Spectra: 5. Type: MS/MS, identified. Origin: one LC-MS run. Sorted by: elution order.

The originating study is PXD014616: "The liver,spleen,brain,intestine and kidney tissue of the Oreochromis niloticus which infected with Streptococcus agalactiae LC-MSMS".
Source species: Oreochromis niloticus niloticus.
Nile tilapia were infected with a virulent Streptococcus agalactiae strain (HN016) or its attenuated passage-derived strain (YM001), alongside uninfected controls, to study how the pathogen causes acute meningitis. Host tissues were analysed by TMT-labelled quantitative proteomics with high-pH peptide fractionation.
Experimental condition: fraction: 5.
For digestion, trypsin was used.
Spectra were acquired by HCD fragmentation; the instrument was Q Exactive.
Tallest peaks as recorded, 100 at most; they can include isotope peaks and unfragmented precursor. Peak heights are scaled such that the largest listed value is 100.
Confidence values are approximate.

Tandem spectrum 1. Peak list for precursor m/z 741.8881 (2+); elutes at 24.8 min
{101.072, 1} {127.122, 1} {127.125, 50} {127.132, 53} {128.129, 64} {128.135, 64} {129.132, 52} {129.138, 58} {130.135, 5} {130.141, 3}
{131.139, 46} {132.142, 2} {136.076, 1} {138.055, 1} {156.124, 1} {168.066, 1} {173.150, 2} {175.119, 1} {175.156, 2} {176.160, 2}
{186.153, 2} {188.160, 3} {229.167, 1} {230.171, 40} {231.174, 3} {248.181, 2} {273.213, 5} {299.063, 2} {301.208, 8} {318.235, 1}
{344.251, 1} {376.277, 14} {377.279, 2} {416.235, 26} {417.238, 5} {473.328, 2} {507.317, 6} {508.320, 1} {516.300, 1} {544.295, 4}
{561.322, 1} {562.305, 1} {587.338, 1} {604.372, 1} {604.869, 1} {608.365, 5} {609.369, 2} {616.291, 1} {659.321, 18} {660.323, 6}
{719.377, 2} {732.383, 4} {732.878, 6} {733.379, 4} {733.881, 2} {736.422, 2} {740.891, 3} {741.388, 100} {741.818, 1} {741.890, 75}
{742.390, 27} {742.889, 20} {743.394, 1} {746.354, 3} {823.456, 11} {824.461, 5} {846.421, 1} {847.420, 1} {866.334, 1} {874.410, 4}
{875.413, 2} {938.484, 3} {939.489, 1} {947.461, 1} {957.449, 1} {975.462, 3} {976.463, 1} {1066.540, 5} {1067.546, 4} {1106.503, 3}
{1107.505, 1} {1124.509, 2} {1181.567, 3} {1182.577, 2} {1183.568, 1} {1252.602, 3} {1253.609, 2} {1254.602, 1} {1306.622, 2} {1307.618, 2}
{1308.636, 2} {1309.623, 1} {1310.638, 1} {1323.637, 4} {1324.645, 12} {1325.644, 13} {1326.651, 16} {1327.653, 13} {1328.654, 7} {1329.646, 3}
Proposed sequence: [TMT6plex]-ADQDSQTMK[TMT6plex] selected as M+1 - 0.99
Modified residues: a TMT 6/10/11-plex tag on the N-terminus and a TMT 6/10/11-plex tag on K9; Matched intensity: 87%
Interpreted peaks: 101.072 imm(Q), 127.122 reporter, 127.125 reporter, 127.132 reporter, 128.129 reporter, 128.135 reporter, 129.132 reporter, 129.138 reporter, 130.135 reporter, 130.141 reporter, 131.139 reporter, 132.142 reporter isotope, 230.171 tag ion, 231.174 tag ion isotope, 273.213 a1, 301.208 b1, 376.277 y1, 377.279 y1 isotope, 416.235 b2, 417.238 b2 isotope, 507.317 y2, 508.320 y2 isotope, 516.300 a3, 544.295 b3, 608.365 y3, 609.369 y3 isotope, 659.321 b4, 660.323 b4 isotope, 732.383 precursor-H2O^2+, 732.878 precursor-NH3^2+, 733.379 precursor-NH3^2+ isotope, 733.881 precursor-NH3^2+ 2nd isotope, 736.422 y4, 741.388 precursor^2+, 741.890 precursor^2+ isotope, 742.390 precursor^2+ 2nd isotope, 742.889 precursor^2+ 3rd isotope, 746.354 b5, 823.456 y5, 824.461 y5 isotope, 846.421 a6, 847.420 a6 isotope, 874.410 b6, 875.413 b6 isotope, 938.484 y6, 939.489 y6 isotope, 947.461 a7, 957.449 b7-H2O, 975.462 b7, 976.463 b7 isotope, 1066.540 y7, 1067.546 y7 isotope, 1106.503 b8, 1107.505 b8 isotope, 1181.567 y8, 1182.577 y8 isotope

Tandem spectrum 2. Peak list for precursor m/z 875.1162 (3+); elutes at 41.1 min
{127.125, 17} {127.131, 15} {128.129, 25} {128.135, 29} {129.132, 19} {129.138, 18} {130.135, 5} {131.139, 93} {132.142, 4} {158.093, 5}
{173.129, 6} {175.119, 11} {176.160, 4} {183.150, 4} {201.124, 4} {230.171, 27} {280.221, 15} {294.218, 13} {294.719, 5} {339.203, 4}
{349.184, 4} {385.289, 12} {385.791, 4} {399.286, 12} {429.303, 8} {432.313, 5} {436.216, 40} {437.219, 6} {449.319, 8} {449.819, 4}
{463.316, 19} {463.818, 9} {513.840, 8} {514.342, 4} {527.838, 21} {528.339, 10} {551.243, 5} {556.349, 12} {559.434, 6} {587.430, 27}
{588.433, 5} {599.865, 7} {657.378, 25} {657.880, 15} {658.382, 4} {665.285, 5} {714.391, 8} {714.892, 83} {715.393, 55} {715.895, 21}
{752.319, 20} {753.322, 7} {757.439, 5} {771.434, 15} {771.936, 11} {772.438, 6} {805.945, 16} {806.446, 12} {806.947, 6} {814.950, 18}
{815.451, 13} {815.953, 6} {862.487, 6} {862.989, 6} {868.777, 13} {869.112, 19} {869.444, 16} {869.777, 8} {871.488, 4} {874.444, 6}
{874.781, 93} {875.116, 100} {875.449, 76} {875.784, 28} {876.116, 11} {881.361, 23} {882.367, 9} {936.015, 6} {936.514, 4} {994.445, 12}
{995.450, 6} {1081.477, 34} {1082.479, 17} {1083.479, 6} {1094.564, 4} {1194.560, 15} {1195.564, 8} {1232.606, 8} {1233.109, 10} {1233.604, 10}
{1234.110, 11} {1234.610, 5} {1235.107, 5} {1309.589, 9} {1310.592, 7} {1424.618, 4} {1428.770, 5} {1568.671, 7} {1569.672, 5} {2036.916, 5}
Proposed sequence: [TMT6plex]-K[TMT6plex]PIQEGSDDISIESNDSSSR selected as M+1 - 0.99
Modified residues: a TMT 6/10/11-plex tag on the N-terminus and a TMT 6/10/11-plex tag on K1; Matched intensity: 89%
Interpreted peaks: 127.125 reporter, 127.131 reporter, 128.129 reporter, 128.135 reporter, 129.132 reporter, 129.138 reporter, 130.135 reporter, 131.139 reporter, 132.142 reporter isotope, 158.093 y1-NH3, 173.129 IS-CO internal, 175.119 y1, 201.124 IS internal, 230.171 tag ion, 294.218 b1^2+, 294.719 b1^2+ isotope, 339.203 PIQ internal, 349.184 y3, 399.286 b3^2+, 436.216 y4, 437.219 y4 isotope, 463.316 b4^2+, 463.818 b4^2+ isotope, 527.838 b5^2+, 528.339 b5^2+ isotope, 551.243 y5, 556.349 b6^2+, 559.434 a1, 587.430 b1, 588.433 b1 isotope, 599.865 b7^2+, 657.378 b8^2+, 657.880 b8^2+ isotope, 658.382 b8^2+ 2nd isotope, 665.285 y6, 714.892 b9^2+, 715.393 b9^2+ isotope, 715.895 b9^2+ 2nd isotope, 752.319 y7, 753.322 y7 isotope, 771.434 b10^2+, 771.936 b10^2+ isotope, 772.438 b10^2+ 2nd isotope, 805.945 b11-H2O^2+, 806.446 b11-H2O^2+ isotope, 806.947 b11-H2O^2+ 2nd isotope, 814.950 b11^2+, 815.451 b11^2+ isotope, 815.953 b11^2+ 2nd isotope, 862.487 b12-H2O^2+, 862.989 b12-H2O^2+ isotope, 868.777 precursor-H2O^3+, 869.112 precursor-H2O^3+ isotope, 869.444 precursor-H2O^3+ 2nd isotope, 869.777 precursor-H2O^3+ 3rd isotope, 871.488 b12^2+, 874.781 precursor^3+, 875.116 precursor^3+ isotope, 875.449 precursor^3+ 2nd isotope, 875.784 precursor^3+ 3rd isotope, 881.361 y8, 882.367 y8 isotope, 936.015 b13^2+, 936.514 b13^2+ isotope, 994.445 y9, 995.450 y9 isotope, 1081.477 y10, 1082.479 y10 isotope, 1083.479 y10 2nd isotope, 1194.560 y11, 1195.564 y11 isotope, 1309.589 y12, 1310.592 y12 isotope, 1424.618 y13, 1428.770 b9, 1568.671 y15, 1569.672 y15 isotope

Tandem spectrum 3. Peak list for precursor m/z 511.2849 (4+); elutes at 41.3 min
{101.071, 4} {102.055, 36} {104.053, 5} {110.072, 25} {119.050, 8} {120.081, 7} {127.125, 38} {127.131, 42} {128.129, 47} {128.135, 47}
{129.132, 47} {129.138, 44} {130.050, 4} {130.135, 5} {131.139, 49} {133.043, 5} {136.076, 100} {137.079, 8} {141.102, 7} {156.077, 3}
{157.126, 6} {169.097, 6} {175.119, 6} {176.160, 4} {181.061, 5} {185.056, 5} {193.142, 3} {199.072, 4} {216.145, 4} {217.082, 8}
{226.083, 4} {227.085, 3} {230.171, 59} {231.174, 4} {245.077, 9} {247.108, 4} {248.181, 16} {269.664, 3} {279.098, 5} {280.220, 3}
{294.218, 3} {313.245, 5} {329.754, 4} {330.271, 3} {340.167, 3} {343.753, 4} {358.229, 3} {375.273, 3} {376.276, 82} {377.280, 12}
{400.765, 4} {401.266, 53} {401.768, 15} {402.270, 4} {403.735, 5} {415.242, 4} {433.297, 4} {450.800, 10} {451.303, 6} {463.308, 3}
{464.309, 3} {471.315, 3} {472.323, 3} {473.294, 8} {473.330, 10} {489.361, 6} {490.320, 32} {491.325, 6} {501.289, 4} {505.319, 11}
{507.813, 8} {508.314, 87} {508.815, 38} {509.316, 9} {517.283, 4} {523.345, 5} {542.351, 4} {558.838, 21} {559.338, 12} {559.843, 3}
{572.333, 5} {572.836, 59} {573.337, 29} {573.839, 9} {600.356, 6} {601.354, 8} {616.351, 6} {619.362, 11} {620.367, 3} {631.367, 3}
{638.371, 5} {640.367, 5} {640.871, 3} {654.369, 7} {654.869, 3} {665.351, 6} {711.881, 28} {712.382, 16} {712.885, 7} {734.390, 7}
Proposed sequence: [TMT6plex]-K[TMT6plex]VDVDEYDENK[TMT6plex] selected as M+1 - 0.99
Modified residues: a TMT 6/10/11-plex tag on the N-terminus, a TMT 6/10/11-plex tag on K1 and a TMT 6/10/11-plex tag on K11; Matched intensity: 77%
Interpreted peaks: 102.055 imm(E), 127.125 reporter, 127.131 reporter, 128.129 reporter, 128.135 reporter, 129.132 reporter, 129.138 reporter, 130.135 reporter, 131.139 reporter, 136.076 imm(Y), 137.079 imm(Y) isotope, 217.082 DE-CO internal, 230.171 tag ion, 231.174 tag ion isotope, 245.077 DE internal, 279.098 YD internal, 294.218 b1^2+, 343.753 b2^2+, 376.276 y1, 377.280 y1 isotope, 401.266 b3^2+, 401.768 b3^2+ isotope, 402.270 b3^2+ 2nd isotope, 450.800 b4^2+, 451.303 b4^2+ isotope, 473.294 y2-NH3, 490.320 y2, 491.325 y2 isotope, 508.314 b5^2+, 508.815 b5^2+ isotope, 509.316 b5^2+ 2nd isotope, 572.836 b6^2+, 573.337 b6^2+ isotope, 573.839 b6^2+ 2nd isotope, 601.354 y3-H2O, 619.362 y3, 620.367 y3 isotope, 654.369 b7^2+, 654.869 b7^2+ isotope, 711.881 b8^2+, 712.382 b8^2+ isotope, 712.885 b8^2+ 2nd isotope, 734.390 y4

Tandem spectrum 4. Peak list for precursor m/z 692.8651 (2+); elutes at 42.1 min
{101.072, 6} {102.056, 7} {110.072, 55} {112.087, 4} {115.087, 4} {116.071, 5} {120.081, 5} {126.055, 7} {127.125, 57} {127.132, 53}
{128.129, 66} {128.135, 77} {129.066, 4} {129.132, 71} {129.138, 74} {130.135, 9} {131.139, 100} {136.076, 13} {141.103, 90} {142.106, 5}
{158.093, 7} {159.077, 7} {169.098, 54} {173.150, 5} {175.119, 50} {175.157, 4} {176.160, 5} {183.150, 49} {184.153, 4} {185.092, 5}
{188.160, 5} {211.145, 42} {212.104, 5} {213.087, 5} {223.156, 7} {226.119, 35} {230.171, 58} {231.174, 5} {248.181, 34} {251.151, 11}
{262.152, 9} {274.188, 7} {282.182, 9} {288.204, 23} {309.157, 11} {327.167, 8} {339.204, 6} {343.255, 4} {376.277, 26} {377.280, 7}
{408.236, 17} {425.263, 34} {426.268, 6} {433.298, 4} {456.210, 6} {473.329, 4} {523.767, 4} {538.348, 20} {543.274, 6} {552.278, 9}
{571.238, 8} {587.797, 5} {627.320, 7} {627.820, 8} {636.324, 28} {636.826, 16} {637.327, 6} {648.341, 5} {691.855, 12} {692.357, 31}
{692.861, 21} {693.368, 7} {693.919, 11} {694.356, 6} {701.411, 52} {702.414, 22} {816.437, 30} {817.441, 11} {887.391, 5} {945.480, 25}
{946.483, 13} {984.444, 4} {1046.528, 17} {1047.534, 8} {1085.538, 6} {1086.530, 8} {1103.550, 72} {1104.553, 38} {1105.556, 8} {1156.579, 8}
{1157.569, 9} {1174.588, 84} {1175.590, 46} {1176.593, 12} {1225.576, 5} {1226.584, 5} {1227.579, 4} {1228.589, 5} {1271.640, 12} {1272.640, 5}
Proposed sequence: LPAGTEDYIHIR - 0.99
Modified residues: none; Error: +0.7 ppm; Matched intensity: 84%
Interpreted peaks: 101.072 AG-CO internal, 102.056 imm(E), 110.072 imm(H), 112.087 imm(R-NH3), 127.125 reporter, 127.132 reporter, 128.129 reporter, 128.135 reporter, 129.066 AG internal, 129.132 reporter, 129.138 reporter, 130.135 reporter, 131.139 reporter, 136.076 imm(Y), 141.103 PA-CO internal, 142.106 PA-CO internal isotope, 158.093 y1-NH3, 159.077 GT internal, 169.098 PA internal, 175.119 y1, 183.150 a2, 184.153 a2 isotope, 211.145 b2, 223.156 IH-CO internal, 226.119 PAG internal, 251.151 IH internal, 282.182 b3, 288.204 y2, 327.167 PAGT internal, 339.204 b4, 408.236 y3-NH3, 425.263 y3, 426.268 y3 isotope, 456.210 PAGTE internal, 523.767 y8^2+, 538.348 y4, 543.274 y9-H2O^2+, 552.278 y9^2+, 571.238 PAGTED internal, 587.797 y10^2+, 627.320 y11-H2O^2+, 627.820 y11-H2O^2+ isotope, 636.324 y11^2+, 636.826 y11^2+ isotope, 637.327 y11^2+ 2nd isotope, 692.861 precursor^2+, 693.368 precursor^2+ isotope, 701.411 y5, 702.414 y5 isotope, 816.437 y6, 817.441 y6 isotope, 945.480 y7, 946.483 y7 isotope, 1046.528 y8, 1047.534 y8 isotope, 1085.538 y9-H2O, 1086.530 y9-NH3, 1103.550 y9, 1104.553 y9 isotope, 1105.556 y9 2nd isotope, 1156.579 y10-H2O, 1157.569 y10-NH3, 1174.588 y10, 1175.590 y10 isotope, 1176.593 y10 2nd isotope, 1271.640 y11, 1272.640 y11 isotope

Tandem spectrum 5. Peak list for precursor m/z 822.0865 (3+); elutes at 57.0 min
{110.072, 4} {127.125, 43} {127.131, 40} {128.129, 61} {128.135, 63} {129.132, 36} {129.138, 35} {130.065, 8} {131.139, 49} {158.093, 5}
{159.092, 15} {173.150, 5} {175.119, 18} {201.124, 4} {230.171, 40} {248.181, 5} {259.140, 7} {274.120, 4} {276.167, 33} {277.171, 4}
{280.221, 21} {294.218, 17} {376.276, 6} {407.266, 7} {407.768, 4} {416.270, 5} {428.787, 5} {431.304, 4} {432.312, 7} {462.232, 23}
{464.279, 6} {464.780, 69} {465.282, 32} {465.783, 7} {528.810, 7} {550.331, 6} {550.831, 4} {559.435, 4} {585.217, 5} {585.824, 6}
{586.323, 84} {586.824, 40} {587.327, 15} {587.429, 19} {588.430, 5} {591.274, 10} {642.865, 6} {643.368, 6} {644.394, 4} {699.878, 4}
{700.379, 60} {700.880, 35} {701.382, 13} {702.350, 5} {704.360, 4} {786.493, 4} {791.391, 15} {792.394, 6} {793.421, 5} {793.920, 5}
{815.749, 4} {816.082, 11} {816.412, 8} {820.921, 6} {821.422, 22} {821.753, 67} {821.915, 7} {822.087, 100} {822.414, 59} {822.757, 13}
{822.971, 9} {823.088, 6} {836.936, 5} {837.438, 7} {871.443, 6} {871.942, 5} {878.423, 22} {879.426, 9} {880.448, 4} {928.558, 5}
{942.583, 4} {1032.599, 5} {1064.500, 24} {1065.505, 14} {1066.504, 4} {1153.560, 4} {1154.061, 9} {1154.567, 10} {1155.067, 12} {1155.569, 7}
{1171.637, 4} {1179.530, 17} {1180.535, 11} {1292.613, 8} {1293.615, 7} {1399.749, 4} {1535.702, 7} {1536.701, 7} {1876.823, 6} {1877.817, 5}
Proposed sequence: [TMT6plex]-K[TMT6plex]PEN[Deamidated]QDIDWSSIEGETR selected as M+1 - 0.90
Modified residues: a TMT 6/10/11-plex tag on the N-terminus, a TMT 6/10/11-plex tag on K1 and deamidation on N4; Matched intensity: 86%
Interpreted peaks: 127.125 reporter, 127.131 reporter, 128.129 reporter, 128.135 reporter, 129.132 reporter, 129.138 reporter, 131.139 reporter, 158.093 y1-NH3, 159.092 imm(W), 175.119 y1, 201.124 SI internal, 230.171 tag ion, 259.140 y2-NH3, 274.120 WS internal, 276.167 y2, 277.171 y2 isotope, 294.218 b1^2+, 407.266 b3^2+, 407.768 b3^2+ isotope, 462.232 y4, 464.780 b4^2+, 465.282 b4^2+ isotope, 465.783 b4^2+ 2nd isotope, 528.810 b5^2+, 559.435 a1, 585.217 PEN[Deamidated]QD internal, 586.323 b6^2+, 586.824 b6^2+ isotope, 587.327 b6^2+ 2nd isotope, 587.429 b1, 588.430 b1 isotope, 591.274 y5, 642.865 b7^2+, 643.368 b7^2+ isotope, 700.379 b8^2+, 700.880 b8^2+ isotope, 701.382 b8^2+ 2nd isotope, 704.360 y6, 791.391 y7, 792.394 y7 isotope, 793.421 b9^2+, 793.920 b9^2+ isotope, 815.749 precursor-H2O^3+, 816.082 precursor-NH3^3+, 816.412 precursor-NH3^3+ isotope, 821.753 precursor^3+, 822.087 precursor^3+ isotope, 822.414 precursor^3+ 2nd isotope, 836.936 b10^2+, 837.438 b10^2+ isotope, 871.443 b11-H2O^2+, 871.942 b11-H2O^2+ isotope, 878.423 y8, 879.426 y8 isotope, 880.448 b11^2+, 928.558 b4, 1064.500 y9, 1065.505 y9 isotope, 1066.504 y9 2nd isotope, 1171.637 b6, 1179.530 y10, 1180.535 y10 isotope, 1292.613 y11, 1293.615 y11 isotope, 1399.749 b8, 1535.702 y13, 1536.701 y13 isotope, 1876.823 y16, 1877.817 y16 isotope